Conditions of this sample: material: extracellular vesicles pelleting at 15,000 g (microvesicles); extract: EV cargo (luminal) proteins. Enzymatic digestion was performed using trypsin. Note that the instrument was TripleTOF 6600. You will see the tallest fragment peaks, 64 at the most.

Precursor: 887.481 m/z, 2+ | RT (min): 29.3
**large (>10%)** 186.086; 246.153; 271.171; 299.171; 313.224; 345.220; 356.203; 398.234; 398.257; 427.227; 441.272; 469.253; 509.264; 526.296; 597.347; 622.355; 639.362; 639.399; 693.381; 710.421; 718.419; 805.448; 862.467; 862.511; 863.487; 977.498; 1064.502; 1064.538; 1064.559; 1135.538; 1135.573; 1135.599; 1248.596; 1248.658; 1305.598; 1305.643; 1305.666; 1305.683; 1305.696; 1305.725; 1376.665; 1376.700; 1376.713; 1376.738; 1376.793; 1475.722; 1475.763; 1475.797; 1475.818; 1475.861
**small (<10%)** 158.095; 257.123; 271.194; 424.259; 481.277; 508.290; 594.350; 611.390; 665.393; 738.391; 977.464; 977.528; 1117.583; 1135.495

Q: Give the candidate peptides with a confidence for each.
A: NAIVAGLASDGSPLYVAR [secure, 99%]

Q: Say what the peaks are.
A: 246.15 is y2, 345.22 is y3, 508.29 is y4, 718.42 is y6, 805.45 is y7, 862.47 is y8, 977.50 is y9, 1064.54 is y10, 1135.57 is y11, 1248.66 is y12, 1305.68 is y13, 1376.71 is y14, 1475.80 is y15, 738.39 is y15(2+), 186.09 is b2, 299.17 is b3, 398.23 is b4, 526.30 is b6, 710.42 is b8, 1117.58 is y11-H2O, 509.26 is b6-NH3, 622.36 is b7-NH3, 693.38 is b8-NH3, 158.10 is a2, 271.17 is a3

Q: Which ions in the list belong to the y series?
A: y2, y3, y4, y6, y7, y8, y9, y10, y11, y12, y13, y14 and y15.